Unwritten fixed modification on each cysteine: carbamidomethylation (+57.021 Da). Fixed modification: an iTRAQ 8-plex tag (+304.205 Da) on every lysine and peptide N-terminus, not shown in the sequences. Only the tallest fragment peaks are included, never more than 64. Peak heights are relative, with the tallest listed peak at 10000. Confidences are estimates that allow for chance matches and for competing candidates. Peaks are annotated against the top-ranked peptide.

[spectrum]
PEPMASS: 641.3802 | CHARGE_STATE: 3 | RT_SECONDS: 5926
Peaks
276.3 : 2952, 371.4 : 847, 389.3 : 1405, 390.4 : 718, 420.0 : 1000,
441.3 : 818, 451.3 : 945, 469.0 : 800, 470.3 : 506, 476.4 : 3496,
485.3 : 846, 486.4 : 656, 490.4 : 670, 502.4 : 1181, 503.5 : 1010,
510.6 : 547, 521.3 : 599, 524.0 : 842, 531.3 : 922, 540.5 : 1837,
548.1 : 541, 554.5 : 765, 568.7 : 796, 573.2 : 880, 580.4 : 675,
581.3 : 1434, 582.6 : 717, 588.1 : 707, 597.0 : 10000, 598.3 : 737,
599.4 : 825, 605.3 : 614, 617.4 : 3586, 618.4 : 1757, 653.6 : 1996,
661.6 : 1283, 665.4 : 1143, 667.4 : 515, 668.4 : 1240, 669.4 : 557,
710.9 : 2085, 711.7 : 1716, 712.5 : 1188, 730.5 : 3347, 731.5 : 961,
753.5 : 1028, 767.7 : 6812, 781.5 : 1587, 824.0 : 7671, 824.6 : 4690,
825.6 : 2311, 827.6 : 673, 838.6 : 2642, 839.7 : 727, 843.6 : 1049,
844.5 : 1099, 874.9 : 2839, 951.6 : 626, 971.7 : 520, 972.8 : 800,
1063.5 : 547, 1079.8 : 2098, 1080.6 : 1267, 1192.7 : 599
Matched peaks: 276.3 -> y2; 371.4 -> y3-H2O; 389.3 -> y3; 420.0 -> b5 2+; 476.4 -> b6 2+; 502.4 -> y4; 521.3 -> b2; 531.3 -> b7-H2O 2+; 540.5 -> b7 2+; 588.1 -> b8-H2O 2+; 597.0 -> b8 2+; 599.4 -> y5-H2O; 617.4 -> y5; 618.4 -> y5 iso1; 653.6 -> b9 2+; 668.4 -> b3; 669.4 -> b3 iso1; 710.9 -> b10 2+; 730.5 -> y6; 731.5 -> y6 iso1; 753.5 -> a4; 767.7 -> b11 2+; 781.5 -> b4; 824.0 -> b12 2+; 838.6 -> b5; 839.7 -> b5 iso1; 843.6 -> y7; 874.9 -> b13 2+; 951.6 -> b6; 971.7 -> y8; 1079.8 -> b7; 1080.6 -> b7 iso1; 1192.7 -> b8
Top hit: SEFIGLQLLDILTR
Est. probability: 99%
Modifications: only the fixed ones
Share of listed intensity explained: 69%
Bonds covered: 12 of 13
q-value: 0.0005
From protein: Inverted formin 2 (Inf2, A0ABK0LVR6)
Residues: 244-257
Measured neutral mass: 1921.119 Da

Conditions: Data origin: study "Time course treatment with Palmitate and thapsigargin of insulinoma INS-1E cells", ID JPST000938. The sample derives from Rattus rattus. Sample details: material: INS-1E insulinoma cells; strain: INS-1E. Proteins were proteolysed with trypsin. Instrument: LTQ Orbitrap Velos (fragmentation by CID). Low-resolution MS/MS; allow 0.5 m/z on fragment masses.